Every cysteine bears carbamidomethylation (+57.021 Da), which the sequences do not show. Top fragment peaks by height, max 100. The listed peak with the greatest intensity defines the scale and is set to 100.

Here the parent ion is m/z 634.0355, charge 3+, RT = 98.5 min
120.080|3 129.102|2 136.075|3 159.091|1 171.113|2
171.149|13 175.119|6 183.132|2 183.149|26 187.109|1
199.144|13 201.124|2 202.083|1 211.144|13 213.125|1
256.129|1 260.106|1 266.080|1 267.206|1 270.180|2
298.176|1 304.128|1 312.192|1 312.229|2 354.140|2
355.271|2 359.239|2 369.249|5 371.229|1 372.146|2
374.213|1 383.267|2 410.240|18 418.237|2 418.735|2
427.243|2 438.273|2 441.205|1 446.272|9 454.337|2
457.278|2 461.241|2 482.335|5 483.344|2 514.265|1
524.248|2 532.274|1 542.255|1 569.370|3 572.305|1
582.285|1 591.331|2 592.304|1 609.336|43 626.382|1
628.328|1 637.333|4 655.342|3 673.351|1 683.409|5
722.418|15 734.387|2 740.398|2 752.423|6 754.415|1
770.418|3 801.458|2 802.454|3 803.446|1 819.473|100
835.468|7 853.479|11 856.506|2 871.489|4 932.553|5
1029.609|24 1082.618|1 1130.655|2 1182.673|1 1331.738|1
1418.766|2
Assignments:
  175.119 y1 +R
  359.239 y3 +AL
  446.272 y4 +S
  609.336 y5 +Y
  722.418 y6 +I
  819.473 y7 +P
  410.240 y7++
  932.553 y8 +L
  1029.609 y9 +P
  1130.655 y10 +T
  1331.738 y13 +GGS
  1418.766 y14 +S
  199.144 b2 +VV
  312.229 b3 +I
  369.249 b4 +G
  482.335 b5 +L
  569.370 b6 +S
  626.382 b7 +G
  683.409 b8 +G
  871.489 b10 +ST
  591.331 y5-H2O
  592.304 y5-NH3
  801.458 y7-H2O
  802.454 y7-NH3
  853.479 b10-H2O
  171.149 a2
  454.337 a5
  171.113 internal-IG
  183.149 internal-PL-CO
  201.124 internal-LS
  202.083 internal-SGG
  211.144 internal-PL
  270.180 internal-VIG
  312.192 internal-TPL
  371.229 internal-IGLS
  383.267 internal-VIGL
  461.241 internal-PIYS
  532.274 internal-PIYSA
  136.075 immonium Y
Possible peptides: {"VVIGLSGGSTPLPIYSALR": "99%"}
Monoisotopic mass: 1899.0829 Da; Mass error: +0.9 ppm; From protein: Glucose-6-phosphate 1-dehydrogenase (TGME49_278830, A0A125YW58); Precursor neutral mass: 1899.085 Da; Residues the ladder does not order: A17-L18

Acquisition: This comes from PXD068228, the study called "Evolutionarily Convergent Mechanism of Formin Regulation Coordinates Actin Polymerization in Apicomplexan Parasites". The sample under study is from Toxoplasma gondii ME49. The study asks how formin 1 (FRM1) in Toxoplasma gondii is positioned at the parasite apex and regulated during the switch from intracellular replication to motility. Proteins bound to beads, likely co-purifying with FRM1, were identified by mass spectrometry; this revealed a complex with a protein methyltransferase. Proteins were cut into peptides with trypsin. Spectra from Orbitrap Eclipse.